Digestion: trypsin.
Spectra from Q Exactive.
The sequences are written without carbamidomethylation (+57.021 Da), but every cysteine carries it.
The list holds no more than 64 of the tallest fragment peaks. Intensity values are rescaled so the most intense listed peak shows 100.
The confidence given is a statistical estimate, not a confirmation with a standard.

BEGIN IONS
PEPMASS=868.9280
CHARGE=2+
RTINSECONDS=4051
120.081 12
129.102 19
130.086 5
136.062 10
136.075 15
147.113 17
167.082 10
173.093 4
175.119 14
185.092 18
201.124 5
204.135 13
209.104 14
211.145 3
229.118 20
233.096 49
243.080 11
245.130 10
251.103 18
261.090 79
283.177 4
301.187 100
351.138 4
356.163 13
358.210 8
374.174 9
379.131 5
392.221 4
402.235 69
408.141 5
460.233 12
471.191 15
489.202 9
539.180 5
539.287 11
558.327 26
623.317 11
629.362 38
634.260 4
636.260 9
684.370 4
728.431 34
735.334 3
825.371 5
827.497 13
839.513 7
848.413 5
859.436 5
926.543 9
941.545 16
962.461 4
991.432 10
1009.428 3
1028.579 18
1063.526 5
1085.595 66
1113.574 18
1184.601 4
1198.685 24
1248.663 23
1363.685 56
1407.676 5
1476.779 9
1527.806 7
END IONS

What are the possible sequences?
EMIDYGSNVVAGVTPGK
How sure: firm, 99%

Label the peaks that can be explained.
mz,ion
301.187,y3
261.090,b2
402.235,y4
1085.595,y12
1363.685,y14
233.096,a2
629.362,y7
728.431,y8
558.327,y6
1248.663,y13
229.118,internal-ID
129.102,y1-H2O
1028.579,y11
147.113,y1
941.545,y10
471.191,b4-H2O
136.075,immonium Y
356.163,b3-H2O
204.135,y2
827.497,y9
243.080,b2-H2O
245.130,internal-MI
991.432,b9-H2O
1476.779,y15
489.202,b4
374.174,b3
130.086,y1-NH3
201.124,internal-VT
283.177,y3-H2O
634.260,b5-H2O
1009.428,b9

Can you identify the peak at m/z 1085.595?
m/z 1085.595 = y12; the last 12 residues (GSNVVAGVTPGK), charge 1+.

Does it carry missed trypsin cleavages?
It has none.